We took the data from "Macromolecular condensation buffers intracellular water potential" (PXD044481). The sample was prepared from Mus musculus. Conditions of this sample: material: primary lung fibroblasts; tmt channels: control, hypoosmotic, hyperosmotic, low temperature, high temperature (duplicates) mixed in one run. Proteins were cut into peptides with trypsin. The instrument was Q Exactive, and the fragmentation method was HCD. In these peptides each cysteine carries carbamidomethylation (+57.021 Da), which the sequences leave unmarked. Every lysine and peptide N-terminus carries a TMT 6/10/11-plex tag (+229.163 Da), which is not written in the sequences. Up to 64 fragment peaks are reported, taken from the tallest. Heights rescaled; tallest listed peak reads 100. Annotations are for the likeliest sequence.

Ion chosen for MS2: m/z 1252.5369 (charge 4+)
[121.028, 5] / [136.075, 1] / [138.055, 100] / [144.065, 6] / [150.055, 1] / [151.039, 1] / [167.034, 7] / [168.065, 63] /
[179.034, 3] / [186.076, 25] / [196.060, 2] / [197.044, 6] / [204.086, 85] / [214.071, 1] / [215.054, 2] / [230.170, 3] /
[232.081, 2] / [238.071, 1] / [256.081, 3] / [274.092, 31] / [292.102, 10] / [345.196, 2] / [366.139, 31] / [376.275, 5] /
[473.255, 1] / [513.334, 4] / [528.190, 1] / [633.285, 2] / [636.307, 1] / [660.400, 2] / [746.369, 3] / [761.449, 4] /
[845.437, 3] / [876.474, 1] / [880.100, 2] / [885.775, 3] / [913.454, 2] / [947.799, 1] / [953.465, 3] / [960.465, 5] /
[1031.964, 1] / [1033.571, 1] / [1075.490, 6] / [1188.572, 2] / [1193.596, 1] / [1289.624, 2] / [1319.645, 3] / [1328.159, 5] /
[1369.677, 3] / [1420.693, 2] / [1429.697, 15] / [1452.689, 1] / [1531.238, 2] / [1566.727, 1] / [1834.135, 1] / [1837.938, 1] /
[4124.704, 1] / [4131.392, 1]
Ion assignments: 376.275 is y1; 513.334 is y2; 660.400 is y3; 761.449 is y4; 876.474 is y5; 345.196 is b1; 473.255 is b2; 633.285 is b3; 746.369 is b4; 845.437 is b5; 960.465 is b6; 1075.490 is b7; 1188.572 is b8; 1289.624 is b9; 1452.689 is b10; 1566.727 is b11; 138.055 is HexNAc fragment oxonium; 144.065 is HexNAc fragment oxonium; 168.065 is HexNAc-2H2O oxonium; 186.076 is HexNAc-H2O oxonium; 204.086 is HexNAc oxonium; 274.092 is NeuAc-H2O oxonium; 292.102 is NeuAc oxonium; 366.139 is HexHexNAc oxonium; 528.190 is Hex2HexNAc oxonium; 885.775 is Y0+++; 953.465 is Y1+++; 1328.159 is Y0++; 1429.697 is Y1++; 1531.238 is Y2++; 136.075 is Imm-Y; 230.170 is cleaved tag
Peptide call: DQCIVDDITYNVNDTFHK carrying about 2352 Da of N-glycan of unsettled composition
Match confidence: good, 90%
Observed mass: 5006.118 Da